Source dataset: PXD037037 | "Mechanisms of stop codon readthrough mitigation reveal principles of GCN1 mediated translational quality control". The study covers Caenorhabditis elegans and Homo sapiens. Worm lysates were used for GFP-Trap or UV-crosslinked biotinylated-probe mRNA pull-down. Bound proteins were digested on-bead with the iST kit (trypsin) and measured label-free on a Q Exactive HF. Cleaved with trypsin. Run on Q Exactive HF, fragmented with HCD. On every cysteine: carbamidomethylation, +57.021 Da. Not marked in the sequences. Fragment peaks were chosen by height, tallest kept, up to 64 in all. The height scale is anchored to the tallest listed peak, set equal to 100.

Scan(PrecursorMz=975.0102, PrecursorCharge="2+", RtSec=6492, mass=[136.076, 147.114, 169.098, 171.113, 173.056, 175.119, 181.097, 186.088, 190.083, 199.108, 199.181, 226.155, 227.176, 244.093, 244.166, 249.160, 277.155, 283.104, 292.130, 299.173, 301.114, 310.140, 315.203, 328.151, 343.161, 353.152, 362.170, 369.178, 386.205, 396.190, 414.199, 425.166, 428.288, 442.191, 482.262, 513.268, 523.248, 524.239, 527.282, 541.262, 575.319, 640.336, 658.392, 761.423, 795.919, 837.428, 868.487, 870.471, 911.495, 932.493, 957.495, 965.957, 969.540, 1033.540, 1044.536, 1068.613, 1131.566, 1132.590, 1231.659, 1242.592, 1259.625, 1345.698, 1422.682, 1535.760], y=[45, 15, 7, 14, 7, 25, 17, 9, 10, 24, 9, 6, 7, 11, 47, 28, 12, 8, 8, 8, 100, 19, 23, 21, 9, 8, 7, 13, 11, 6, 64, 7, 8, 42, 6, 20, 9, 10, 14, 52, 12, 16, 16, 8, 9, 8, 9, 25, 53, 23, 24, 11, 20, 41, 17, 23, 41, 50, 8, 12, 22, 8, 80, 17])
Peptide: LYPTENVVTGNSVM[Oxidation]IAPK
Confidence in the match: confident
Lower-ranked matches: nothing close
Mods: oxidation on M14
Error: +4.2 ppm
Matched intensity: 39%
Protein: Uncharacterized protein (B0205.10, O61747)
Protein positions: 197-214
Measured neutral mass: 1948.006 Da
Ion assignments: Imm-Y at 136.076 | y1 at 147.114 | y2-H2O at 226.155 | y2 at 244.166 | a2 at 249.160 | b2 at 277.155 | int PTE-H2O at 310.140 | y3 at 315.203 | int PTE at 328.151 | int ENV at 343.161 | int YPT at 362.170 | y4 at 428.288 | int PTEN at 442.191 | int PTENV at 541.262 | y5 at 575.319 | y7 at 761.423 | y9-CH4SO at 868.487 | y9 at 932.493 | y10-CH4SO at 969.540 | y10 at 1033.540 | y11 at 1132.590 | y12 at 1231.659 | y13 at 1345.698